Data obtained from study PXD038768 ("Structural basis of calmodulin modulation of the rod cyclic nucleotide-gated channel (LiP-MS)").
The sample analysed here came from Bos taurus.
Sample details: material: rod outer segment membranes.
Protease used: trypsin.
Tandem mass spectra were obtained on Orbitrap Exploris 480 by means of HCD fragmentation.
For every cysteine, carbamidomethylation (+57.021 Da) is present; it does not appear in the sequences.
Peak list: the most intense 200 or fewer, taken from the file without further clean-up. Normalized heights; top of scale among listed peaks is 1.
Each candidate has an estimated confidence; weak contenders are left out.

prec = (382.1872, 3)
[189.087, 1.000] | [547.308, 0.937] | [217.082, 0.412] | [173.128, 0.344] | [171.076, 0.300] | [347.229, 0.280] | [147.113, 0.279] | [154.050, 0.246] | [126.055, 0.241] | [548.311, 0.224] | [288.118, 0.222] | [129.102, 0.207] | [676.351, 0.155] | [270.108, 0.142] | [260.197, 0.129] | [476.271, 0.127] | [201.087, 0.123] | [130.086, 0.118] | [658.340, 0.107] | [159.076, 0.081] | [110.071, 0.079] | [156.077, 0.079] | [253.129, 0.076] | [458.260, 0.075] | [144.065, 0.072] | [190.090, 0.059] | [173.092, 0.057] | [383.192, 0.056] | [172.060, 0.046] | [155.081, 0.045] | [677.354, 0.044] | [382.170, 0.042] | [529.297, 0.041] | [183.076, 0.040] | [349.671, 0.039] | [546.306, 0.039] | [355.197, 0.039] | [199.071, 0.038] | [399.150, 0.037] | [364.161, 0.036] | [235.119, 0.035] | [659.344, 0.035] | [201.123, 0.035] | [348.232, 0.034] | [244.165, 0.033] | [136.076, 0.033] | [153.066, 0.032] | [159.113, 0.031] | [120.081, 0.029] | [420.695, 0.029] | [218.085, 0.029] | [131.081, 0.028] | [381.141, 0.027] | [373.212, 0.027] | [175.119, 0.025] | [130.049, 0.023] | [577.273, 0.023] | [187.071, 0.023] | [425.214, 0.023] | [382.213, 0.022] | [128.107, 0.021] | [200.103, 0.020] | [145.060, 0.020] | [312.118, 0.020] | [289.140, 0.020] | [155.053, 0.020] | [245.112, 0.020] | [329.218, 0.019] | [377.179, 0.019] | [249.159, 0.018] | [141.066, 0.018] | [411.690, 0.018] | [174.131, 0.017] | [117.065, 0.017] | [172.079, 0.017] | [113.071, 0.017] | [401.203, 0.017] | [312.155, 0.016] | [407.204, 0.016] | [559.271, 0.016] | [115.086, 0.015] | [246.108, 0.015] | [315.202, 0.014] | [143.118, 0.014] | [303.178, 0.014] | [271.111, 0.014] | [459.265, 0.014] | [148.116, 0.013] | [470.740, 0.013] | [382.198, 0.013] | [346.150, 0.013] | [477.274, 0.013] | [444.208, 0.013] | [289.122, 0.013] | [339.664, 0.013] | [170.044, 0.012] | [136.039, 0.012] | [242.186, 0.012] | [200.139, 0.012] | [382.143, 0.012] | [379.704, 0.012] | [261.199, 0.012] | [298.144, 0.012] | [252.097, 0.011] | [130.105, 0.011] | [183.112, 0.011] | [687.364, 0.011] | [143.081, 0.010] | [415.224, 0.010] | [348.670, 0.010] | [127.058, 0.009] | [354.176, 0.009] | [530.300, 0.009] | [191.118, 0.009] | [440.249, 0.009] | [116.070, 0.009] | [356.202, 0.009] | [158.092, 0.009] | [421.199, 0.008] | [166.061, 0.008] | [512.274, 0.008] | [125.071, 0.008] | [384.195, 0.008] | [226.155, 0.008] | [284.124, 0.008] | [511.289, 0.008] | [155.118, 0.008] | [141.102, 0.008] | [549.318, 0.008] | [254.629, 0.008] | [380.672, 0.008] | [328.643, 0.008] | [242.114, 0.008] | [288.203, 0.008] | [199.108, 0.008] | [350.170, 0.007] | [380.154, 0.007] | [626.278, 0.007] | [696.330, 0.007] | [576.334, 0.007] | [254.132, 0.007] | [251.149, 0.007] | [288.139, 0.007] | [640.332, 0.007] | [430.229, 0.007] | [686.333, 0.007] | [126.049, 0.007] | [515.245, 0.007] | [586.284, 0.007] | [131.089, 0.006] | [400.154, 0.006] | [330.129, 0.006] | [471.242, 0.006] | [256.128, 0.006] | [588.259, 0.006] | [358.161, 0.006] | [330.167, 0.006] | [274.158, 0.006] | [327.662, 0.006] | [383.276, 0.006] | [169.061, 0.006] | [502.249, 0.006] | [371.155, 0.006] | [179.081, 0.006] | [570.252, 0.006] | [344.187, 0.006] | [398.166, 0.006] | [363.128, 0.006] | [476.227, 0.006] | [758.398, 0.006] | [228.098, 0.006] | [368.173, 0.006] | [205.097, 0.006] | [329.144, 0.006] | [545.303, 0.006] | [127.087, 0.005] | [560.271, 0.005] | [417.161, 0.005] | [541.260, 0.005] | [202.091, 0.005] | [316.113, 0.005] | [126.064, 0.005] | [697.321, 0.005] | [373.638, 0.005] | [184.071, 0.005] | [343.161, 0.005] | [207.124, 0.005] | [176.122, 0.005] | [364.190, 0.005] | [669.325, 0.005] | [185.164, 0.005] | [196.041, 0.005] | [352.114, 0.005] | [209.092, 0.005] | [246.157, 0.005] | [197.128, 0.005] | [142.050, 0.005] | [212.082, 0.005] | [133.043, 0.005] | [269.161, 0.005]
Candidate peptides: {"DAEAAKEDAPK": "90%"}
Mods: none
Calculated mass: 1143.5408 Da
Precursor mass error: -0.9 ppm
Cleavages seen: 9 of 10
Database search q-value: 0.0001
Residues the ladder does not order: D1-A2
Matched peaks: 129.102 = y(1)-H2O | 130.086 = y(1)-NH3 | 130.105 = y(1)-H2O isotope | 131.089 = y(1)-NH3 isotope | 147.113 = y(1) | 148.116 = y(1) isotope | 159.076 = a(2) | 169.061 = b(2)-H2O | 187.071 = b(2) | 226.155 = y(2)-H2O | 244.165 = y(2) | 288.118 = a(3) | 289.122 = a(3) isotope | 315.202 = y(3) | 316.113 = b(3) | 344.187 = y(6)++ | 379.704 = y(7)++ | 415.224 = y(8)++ | 430.229 = y(4) | 470.740 = y(9)-H2O++ | 471.242 = y(9)-H2O++ isotope | 541.260 = y(5)-H2O | 559.271 = y(5) | 560.271 = y(5) isotope | 586.284 = b(6) | 687.364 = y(6) | 758.398 = y(7)